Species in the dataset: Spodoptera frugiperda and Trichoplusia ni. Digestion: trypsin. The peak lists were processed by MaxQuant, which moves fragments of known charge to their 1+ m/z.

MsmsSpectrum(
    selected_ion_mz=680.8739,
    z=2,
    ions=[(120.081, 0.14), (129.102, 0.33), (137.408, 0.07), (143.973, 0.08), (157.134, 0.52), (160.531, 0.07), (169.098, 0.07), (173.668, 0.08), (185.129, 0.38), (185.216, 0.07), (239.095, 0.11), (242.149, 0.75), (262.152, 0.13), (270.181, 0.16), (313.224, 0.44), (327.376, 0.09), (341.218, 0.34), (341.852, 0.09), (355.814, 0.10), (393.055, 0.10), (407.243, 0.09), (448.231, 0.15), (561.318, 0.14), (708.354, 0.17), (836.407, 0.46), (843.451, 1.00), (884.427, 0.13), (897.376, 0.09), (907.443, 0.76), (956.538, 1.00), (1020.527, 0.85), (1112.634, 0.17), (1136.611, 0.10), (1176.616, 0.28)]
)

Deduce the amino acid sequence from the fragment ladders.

The precursor at m/z 680.8739, charge 2+, has a neutral mass of 1359.733 Da.

Take water plus a proton (19.018) as the start and read the y series from the C-terminus:
y2 262.152: +243.134 = a gap consistent with D + K, or R + S
y3 448.231: +186.079 = W
y4 561.318: +113.087 = L/I
y5 708.354: +147.036 = M(+15.99)
y6 836.407: +128.053 = Q
y7 907.443: +71.036 = A
y8 1020.527: +113.084 = L/I
y? 1176.616: +156.089 = a gap consistent with R, or G + V
From the last y ion up to MH+: 184.12 = a gap consistent with A + L/I

b fragments, read from the N-terminus, starting with one proton (1.007):
b2 185.129: +184.122 = a gap consistent with A + L/I
b3 242.149: +57.020 = G
b4 341.218: +99.069 = V

So far the sequence reads <184.122>GVLAQM[Oxidation]LW<243.134>, with masses in place of the unread parts. Leu and Ile weigh the same, so both are written L.

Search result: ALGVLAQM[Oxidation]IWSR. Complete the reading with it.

The gap of 184.122 is AL, calculated 184.121.
The gap of 243.134 is SR, calculated 243.133.
Peptide mass: 1359.733 Da (calculated).

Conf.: 99%
Peak assignments: {"843.45": "y7-CH4SO", "1020.53": "y8", "907.44": "y7", "242.15": "b3", "157.13": "a2", "836.41": "y6", "313.22": "a4", "185.13": "b2", "341.22": "b4", "1176.62": "y10", "708.35": "y5", "270.18": "int LGV", "448.23": "y3", "561.32": "y4", "262.15": "y2"}